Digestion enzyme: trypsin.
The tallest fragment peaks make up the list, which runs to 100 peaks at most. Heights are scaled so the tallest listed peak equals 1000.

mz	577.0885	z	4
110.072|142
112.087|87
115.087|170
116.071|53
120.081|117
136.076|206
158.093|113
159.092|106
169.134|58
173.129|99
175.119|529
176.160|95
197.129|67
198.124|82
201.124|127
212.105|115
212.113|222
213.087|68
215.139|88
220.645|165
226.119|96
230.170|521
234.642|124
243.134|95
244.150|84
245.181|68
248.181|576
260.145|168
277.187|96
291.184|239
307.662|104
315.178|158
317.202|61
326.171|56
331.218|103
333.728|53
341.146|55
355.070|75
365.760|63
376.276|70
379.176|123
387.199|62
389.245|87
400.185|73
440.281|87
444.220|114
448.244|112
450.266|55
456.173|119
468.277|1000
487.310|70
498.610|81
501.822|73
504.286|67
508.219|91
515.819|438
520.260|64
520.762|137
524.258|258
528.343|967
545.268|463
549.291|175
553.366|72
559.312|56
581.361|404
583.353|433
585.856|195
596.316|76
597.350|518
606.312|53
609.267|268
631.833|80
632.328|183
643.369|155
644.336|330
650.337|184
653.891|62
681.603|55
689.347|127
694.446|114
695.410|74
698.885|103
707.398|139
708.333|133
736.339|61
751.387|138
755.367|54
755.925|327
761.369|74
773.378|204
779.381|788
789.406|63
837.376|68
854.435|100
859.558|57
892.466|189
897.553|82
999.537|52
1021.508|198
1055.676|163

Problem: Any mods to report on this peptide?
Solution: Yes, report a TMT 6/10/11-plex tag on the N-terminus and a TMT 6/10/11-plex tag on K15.

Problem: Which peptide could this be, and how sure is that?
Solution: (+229.16)-THLLTPQDDPVEVVK(+229.16)R
Posterior probability: 0.99

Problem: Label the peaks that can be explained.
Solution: {"immonium H": 110.072, "immonium R-17": 112.087, "y1-17": 158.093, "y1": 175.119, "whole tag": 230.170, "b2^2+": 234.642, "b3^2+": 291.184, "internal-PVE": 326.171, "b1": 331.218, "internal-PQD": 341.146, "y4^2+": 365.760, "b5-18^2+": 389.245, "a2": 440.281, "b2-18": 450.266, "internal-PQDD": 456.173, "b2": 468.277, "y11^3+": 504.286, "y7^2+": 528.343, "a3": 553.366, "b8-18^2+": 559.312, "b3": 581.361, "y8^2+": 585.856, "y9^2+": 643.369, "b4": 694.446, "y10-17^2+": 698.885, "y10^2+": 707.398, "y11^2+": 755.925, "y5": 859.558, "y7": 1055.676}
Likely interfering peptide: (+229.16)-SMTTELEVTEGM(+15.99)R, charge 3, m/z 576.95; its peaks: y3 379.176, b2 448.244, y4 508.219, b3 549.291, y5 609.267, b4 650.337, y6 708.333, b5 779.381, y7 837.376, b6 892.466, b7 1021.508